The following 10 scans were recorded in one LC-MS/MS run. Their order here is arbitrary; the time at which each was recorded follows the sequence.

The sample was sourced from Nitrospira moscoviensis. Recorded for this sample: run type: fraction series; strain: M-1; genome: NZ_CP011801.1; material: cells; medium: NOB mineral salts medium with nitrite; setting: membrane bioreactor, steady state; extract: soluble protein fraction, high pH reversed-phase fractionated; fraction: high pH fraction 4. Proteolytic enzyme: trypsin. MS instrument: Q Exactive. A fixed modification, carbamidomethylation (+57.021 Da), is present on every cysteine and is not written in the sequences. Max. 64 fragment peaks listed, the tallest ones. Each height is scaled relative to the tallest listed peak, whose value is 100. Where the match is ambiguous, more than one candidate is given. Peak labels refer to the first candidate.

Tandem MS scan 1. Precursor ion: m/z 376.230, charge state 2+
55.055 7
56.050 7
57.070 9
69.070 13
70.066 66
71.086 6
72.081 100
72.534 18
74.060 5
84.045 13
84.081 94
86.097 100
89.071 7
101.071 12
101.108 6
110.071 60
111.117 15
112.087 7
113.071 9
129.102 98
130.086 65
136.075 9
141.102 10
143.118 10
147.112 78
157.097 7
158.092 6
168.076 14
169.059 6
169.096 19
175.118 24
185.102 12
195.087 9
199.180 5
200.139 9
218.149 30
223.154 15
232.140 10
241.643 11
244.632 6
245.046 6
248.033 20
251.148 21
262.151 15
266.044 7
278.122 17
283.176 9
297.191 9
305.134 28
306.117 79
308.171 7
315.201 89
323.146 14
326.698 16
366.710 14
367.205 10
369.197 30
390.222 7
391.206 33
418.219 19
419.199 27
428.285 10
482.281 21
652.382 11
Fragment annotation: y1 +R (175.118), y2 +G (232.140), y3 +H (369.197), y4 +L (482.281), y4^2 (241.643), y6 +GL (652.382), y6^2 (326.698), b2 +VG (157.097), y1-17 (158.092), a2 (129.102), int LHG (308.171), immonium V (72.081), immonium L/I (86.097), immonium H (110.071), immonium R-17 (112.087)
Putative peptide: VGLLHGR
ID confidence: 0.99
Could also be: none found
Recorded at 11.1 min

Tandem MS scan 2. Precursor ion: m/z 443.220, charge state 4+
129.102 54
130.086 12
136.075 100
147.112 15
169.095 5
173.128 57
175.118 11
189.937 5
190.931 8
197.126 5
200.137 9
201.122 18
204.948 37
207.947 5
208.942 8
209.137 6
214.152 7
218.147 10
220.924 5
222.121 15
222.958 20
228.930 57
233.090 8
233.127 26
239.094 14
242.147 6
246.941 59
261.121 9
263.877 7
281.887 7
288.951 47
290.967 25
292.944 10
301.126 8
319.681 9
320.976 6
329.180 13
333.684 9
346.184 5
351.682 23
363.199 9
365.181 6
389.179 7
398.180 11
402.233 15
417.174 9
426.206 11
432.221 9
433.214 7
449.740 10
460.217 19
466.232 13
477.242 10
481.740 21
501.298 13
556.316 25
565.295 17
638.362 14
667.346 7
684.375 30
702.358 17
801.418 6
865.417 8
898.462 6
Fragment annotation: y1 +K (147.112), y2 +A (218.147), y3 +M[+15.9949] (365.181), y4 +T (466.232), y5 +V (565.295), y6 +H (702.358), y6^2 (351.682), y7 +Y (865.417), y7^2 (433.214), y8^2 +P (481.740), b2 +AK (200.137), b3 +Y (363.199), b4 +N (477.242), y1-18 (129.102), y1-17 (130.086), y2-17 (201.122), y4-64 (402.233), y5-64 (501.298), y6-64 (638.362), y6-64^2 (319.681), y7-64 (801.418), y8-64^2 (449.740), b4-17 (460.217), int PYH (398.180), immonium Y (136.075)
Putative peptide: AKYNPAYPYHVTM[+15.9949]AK
ID confidence: 0.99
Could also be: none found
Recorded at 28.3 min

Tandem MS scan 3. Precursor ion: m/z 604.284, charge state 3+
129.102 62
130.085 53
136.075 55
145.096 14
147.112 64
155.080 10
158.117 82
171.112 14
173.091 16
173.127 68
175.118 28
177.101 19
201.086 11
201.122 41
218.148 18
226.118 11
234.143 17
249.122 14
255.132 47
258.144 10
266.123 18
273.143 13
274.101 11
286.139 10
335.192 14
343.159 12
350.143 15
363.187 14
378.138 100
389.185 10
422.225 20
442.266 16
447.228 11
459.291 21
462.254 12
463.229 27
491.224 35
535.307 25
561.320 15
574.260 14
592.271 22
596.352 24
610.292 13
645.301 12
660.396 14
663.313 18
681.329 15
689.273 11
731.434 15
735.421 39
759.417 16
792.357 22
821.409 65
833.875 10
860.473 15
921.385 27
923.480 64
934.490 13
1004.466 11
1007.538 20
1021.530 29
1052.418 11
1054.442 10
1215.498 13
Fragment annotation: y1 +K (147.112), y2 +A (218.148), y4 +QL (459.291), y5 +H (596.352), y6 +Y (759.417), y10^2 (610.292), b3 +[-17.0265]-QEH (378.138), b4 +I (491.224), b5 +T (592.271), b6 +A (663.313), b7 +E (792.357), b8 +E (921.385), b9 +M (1052.418), b10 +Y (1215.498), y1-18 (129.102), y1-17 (130.085), y2-17 (201.122), y4-17 (442.266), b5-18 (574.260), b6-18 (645.301), a3 (350.143), a4 (463.229), immonium Y (136.075)
Putative peptide: [-17.0265]-QEHITAEEMYHQLAK
ID confidence: 0.99
Could also be: none found
Apparently also in the isolation window: SLFEAVVVTDK (2+), giving y3 (363.187), y4 (462.254), y5 (561.320), y8 (860.473), y9 (1007.538)
Recorded at 62.1 min

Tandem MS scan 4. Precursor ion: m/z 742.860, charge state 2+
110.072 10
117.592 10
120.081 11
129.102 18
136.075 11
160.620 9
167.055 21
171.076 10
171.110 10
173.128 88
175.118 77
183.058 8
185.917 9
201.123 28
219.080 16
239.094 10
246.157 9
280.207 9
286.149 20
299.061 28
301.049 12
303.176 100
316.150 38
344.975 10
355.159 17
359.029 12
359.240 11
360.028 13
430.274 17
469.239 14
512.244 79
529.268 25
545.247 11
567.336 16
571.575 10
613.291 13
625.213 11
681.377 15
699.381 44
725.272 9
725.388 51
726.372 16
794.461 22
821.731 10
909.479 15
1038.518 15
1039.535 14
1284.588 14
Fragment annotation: y1 +R (175.118), y2 +A (246.157), y3 +L (359.240), y4 +A (430.274), y5 +H (567.336), y6 +N (681.377), y7 +L (794.461), y8 +D (909.479), y9 +E (1038.518), y11 +DM (1284.588), b2 +SI (201.123), b3 +D (316.150), a2 (173.128), immonium H (110.072)
Putative peptide: SIDMEDLNHALAR
ID confidence: 0.99
Could also be: none found
Recorded at 59.1 min

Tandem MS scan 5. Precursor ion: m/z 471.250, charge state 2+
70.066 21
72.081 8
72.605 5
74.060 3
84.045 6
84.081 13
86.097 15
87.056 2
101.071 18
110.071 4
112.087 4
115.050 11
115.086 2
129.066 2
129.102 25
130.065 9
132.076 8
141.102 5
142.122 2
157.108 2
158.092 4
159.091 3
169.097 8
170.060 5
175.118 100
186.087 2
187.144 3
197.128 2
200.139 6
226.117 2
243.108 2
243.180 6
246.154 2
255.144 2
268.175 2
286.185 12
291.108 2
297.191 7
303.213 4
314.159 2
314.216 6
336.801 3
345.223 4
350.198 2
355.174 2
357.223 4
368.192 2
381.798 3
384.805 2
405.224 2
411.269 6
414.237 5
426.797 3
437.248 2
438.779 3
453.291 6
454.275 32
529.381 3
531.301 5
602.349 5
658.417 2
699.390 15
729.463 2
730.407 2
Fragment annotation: y1 +R (175.118), y2 +A (246.154), y3 +V (345.223), y4 +W (531.301), y6 +PA (699.390), y6^2 (350.198), b2 +GG (115.050), b3 +Q (243.108), y1-18 (157.108), y1-17 (158.092), a2 (87.056), int PA-28 (141.102), int PA (169.097), int GQ (186.087), int QP (226.117), int PAW (355.174), immonium P (70.066), immonium V (72.081), immonium Q-17 (84.045), immonium Q (101.071), immonium R-17 (112.087), immonium W (159.091)
Putative peptide: GGQPAWVAR
ID confidence: 0.99
Could also be: none found
Recorded at 25.3 min

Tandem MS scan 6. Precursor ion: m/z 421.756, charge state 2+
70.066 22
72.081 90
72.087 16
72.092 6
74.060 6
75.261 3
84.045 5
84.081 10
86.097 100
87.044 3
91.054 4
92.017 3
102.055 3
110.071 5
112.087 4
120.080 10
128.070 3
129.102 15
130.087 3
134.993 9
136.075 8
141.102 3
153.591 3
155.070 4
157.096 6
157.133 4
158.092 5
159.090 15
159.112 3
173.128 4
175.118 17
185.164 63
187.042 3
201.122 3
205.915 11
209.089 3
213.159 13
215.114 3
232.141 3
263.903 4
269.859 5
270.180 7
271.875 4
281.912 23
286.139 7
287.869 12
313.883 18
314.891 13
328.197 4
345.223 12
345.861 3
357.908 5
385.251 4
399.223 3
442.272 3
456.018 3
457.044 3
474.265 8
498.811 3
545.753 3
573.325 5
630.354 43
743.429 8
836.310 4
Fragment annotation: y1 +R (175.118), y2 +G (232.141), y3 +L (345.223), y4 +E (474.265), y6 +GV (630.354), b2 +VL (213.159), b3 +G (270.180), y1-17 (158.092), y2-17 (215.114), y3-17 (328.197), a2 (185.164), int GV-28 (129.102), int GV (157.096), int GVE (286.139), int LGVE (399.223), immonium V (72.081), immonium E-18 (84.045), immonium L/I (86.097), immonium E (102.055), immonium R-17 (112.087)
Putative peptide: VLGVELGR
ID confidence: 0.99
Could also be: none found
Recorded at 42.6 min

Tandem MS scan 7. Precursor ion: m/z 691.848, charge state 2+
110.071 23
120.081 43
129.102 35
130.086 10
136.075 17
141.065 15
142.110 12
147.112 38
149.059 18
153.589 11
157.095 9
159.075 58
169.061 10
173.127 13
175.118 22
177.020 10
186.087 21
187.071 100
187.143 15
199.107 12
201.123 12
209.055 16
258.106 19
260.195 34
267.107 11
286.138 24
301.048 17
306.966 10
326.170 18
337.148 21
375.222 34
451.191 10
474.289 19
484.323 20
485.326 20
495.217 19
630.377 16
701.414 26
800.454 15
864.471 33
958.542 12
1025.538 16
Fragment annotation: y1 +K (147.112), y2 +L (260.195), y3 +D (375.222), y4 +V (474.289), y6 +GV (630.377), y7 +A (701.414), y8 +Y (864.471), b2 +DA (187.071), b3 +A (258.106), y1-18 (129.102), y1-17 (130.086), b2-18 (169.061), a2 (159.075), int GV (157.095), int AN (186.087), immonium F (120.081), immonium Y (136.075)
Putative peptide: DAANFYAGVVDLK
ID confidence: 0.99
Could also be: none found
Recorded at 76.9 min

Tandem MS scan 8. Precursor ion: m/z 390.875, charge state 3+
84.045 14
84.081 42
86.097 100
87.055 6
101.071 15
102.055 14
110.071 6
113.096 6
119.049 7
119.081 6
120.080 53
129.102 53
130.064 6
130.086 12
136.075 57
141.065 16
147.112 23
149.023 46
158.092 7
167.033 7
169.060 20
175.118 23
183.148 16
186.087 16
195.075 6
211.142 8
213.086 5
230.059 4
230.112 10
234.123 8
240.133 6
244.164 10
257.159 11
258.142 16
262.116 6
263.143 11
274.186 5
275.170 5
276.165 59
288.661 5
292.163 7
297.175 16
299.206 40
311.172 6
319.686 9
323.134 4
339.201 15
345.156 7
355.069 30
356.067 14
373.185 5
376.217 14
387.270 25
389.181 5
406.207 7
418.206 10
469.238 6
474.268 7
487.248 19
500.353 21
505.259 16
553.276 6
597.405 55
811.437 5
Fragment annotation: y1 +K (147.112), y2 +Q (275.170), y3 +T (376.217), y4 +E (505.259), b2 +YK (292.163), b3 +N (406.207), b4 +F (553.276), y1-18 (129.102), y1-17 (130.086), y2-18 (257.159), y2-17 (258.142), y4-18 (487.248), b3-17 (389.181), immonium E-18 (84.045), immonium K-17 (84.081), immonium L/I (86.097), immonium N (87.055), immonium Q (101.071), immonium E (102.055), immonium F (120.080), immonium Y (136.075)
Putative peptide: YKNFLETQK
ID confidence: 0.99
Could also be: none found
Recorded at 27.3 min

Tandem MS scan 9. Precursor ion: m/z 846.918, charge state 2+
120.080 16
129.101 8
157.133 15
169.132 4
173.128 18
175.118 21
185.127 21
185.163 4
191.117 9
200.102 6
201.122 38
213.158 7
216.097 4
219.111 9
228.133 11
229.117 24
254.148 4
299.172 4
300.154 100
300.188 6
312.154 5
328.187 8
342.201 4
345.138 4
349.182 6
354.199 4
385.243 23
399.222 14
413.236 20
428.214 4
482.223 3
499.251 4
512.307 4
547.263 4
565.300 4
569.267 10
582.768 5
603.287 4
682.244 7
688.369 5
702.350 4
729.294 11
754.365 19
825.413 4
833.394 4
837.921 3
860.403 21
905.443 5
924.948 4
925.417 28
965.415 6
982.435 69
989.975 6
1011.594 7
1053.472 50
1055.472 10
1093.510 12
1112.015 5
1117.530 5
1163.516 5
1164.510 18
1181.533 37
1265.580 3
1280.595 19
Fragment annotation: y1 +R (175.118), y3 +SS (349.182), y5 +GY (569.267), y6 +C (729.294), y8 +PV (925.417), y9 +G (982.435), y10 +A (1053.472), y11 +Q (1181.533), y12 +V (1280.595), b2 +AL (185.127), b3 +D (300.154), b4 +I (413.236), b5 +V (512.307), y9-17 (965.415), y11-18 (1163.516), y11-17 (1164.510), a2 (157.133), a4 (385.243), p-18^2 (837.921), int IV-28 (185.163), int QA (200.102), int IV (213.158), int VQ (228.133), int LD (229.117), int GPV (254.148), int VQA (299.172), int DIV (328.187), int LDI (342.201)
Putative peptide: ALDIVQAGPVCGYSSR
ID confidence: 0.99
Could also be: none found
Apparently also in the isolation window: SIVETAPYMHDGVFK (2+), giving b2 (201.122), b3 (300.188), y6 (702.350), y7 (833.394), y9 (1093.510)
Recorded at 59.1 min

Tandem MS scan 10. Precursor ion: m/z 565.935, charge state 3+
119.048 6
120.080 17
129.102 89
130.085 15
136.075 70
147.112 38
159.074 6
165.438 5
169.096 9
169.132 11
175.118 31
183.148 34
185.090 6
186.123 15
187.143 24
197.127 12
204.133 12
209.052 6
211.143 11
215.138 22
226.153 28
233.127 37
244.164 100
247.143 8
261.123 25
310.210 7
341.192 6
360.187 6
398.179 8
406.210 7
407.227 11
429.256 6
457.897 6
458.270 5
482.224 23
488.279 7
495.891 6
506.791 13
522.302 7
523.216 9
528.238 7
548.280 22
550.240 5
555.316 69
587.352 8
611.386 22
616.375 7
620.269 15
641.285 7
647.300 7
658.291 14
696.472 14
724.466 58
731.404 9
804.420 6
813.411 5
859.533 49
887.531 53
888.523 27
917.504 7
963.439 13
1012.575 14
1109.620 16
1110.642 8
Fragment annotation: y1 +K (147.112), y2 +G (204.133), y4 +AM (406.210), y5^2 +D (261.123), y6 +H (658.291), y7^2 +H (398.179), y9 +PA (963.439), y9^2 (482.224), y13^3 (495.891), y14^3 +P (528.238), b2 +LP (211.143), y1-18 (129.102), y1-17 (130.085), y2-18 (186.123), a2 (183.148), int PYFD (523.216), int PPYFD (620.269), immonium F (120.080), immonium Y (136.075)
Putative peptide: LPPYFDPAHHDAMGK
ID confidence: 0.99
Could also be: none found
Apparently also in the isolation window: KVYPVPPAIDKEIAR (3+), giving y1 (175.118), y4 (488.279), b5 (587.352), y5 (616.375), y6 (731.404), y9 (1012.575), y10 (1109.620)
Recorded at 44.8 min